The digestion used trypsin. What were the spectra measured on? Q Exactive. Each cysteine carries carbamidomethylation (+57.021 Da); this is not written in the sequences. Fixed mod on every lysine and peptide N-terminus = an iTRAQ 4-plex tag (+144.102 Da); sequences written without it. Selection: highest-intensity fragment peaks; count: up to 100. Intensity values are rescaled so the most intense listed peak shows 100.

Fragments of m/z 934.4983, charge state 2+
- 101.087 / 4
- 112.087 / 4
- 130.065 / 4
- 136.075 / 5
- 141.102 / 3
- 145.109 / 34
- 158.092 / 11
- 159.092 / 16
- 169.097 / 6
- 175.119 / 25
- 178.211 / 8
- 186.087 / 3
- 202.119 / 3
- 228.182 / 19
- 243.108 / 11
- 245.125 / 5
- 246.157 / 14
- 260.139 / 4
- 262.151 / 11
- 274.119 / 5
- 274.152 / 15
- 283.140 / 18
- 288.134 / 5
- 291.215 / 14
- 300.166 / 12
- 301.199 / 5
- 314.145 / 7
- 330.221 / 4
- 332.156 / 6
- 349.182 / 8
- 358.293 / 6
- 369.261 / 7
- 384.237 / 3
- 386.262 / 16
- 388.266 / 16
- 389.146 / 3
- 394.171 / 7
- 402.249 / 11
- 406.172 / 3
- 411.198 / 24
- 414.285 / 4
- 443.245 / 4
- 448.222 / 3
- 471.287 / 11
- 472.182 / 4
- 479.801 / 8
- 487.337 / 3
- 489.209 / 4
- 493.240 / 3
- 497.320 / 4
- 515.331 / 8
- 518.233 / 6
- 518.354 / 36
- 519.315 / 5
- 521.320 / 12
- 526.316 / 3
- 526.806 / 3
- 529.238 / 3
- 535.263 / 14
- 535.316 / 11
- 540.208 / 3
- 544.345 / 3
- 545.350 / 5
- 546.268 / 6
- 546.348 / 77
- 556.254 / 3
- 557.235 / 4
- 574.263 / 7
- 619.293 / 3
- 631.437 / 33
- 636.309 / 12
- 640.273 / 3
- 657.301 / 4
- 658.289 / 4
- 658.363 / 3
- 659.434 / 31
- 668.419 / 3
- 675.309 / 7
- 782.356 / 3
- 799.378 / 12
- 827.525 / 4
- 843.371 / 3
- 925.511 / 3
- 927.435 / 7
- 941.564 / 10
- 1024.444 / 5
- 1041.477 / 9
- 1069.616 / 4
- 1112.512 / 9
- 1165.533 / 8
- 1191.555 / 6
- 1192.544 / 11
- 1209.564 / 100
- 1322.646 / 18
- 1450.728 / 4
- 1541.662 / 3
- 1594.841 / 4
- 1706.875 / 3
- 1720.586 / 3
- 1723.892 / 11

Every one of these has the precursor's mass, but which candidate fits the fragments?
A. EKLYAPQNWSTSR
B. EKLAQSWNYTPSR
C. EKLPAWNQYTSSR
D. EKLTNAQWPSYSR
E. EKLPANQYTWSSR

Result: E, EKLPANQYTWSSR. Ion matches (b and y): 9 for A, 8 for B, 12 for C, 8 for D and 20 for E.

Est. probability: 99%
Fragment ions:
ion	m/z
y_10	1209.56
b_2	546.35
a_2	518.35
tag ion	145.11
a_3	631.44
b_3	659.43
y_1	175.12
internal-PANQ	411.20
internal-PAN	283.14
y_11	1322.65
immonium W	159.09
b_1	274.15
a_1	246.16
y_4	535.26
y_6	799.38
y_5	636.31
y_1-NH3	158.09
y_10-NH3	1192.54
y_2	262.15
internal-NQ	243.11
b_7 2+	535.32
b_6 2+	471.29
b_6	941.56
y_8	1041.48
y_9	1112.51
y_3	349.18
internal-PANQYT	675.31
y_7	927.44
internal-ANQ	314.15
internal-PANQY	574.26
y_3-NH3	332.16
y_4-NH3	518.23
y_10-H2O	1191.56
internal-PA	169.10
internal-TW	288.13
immonium Y	136.08
y_2-NH3	245.13
y_8-NH3	1024.44
internal-WS	274.12
y_12	1594.84
b_7	1069.62
b_5	827.53
internal-TW-CO	260.14
immonium R-NH3	112.09
internal-PA-CO	141.10
y_6-NH3	782.36
b_7-H2O 2+	526.32
internal-NQY	406.17
b_9-H2O 2+	658.36
b_7-NH3 2+	526.81
internal-AN	186.09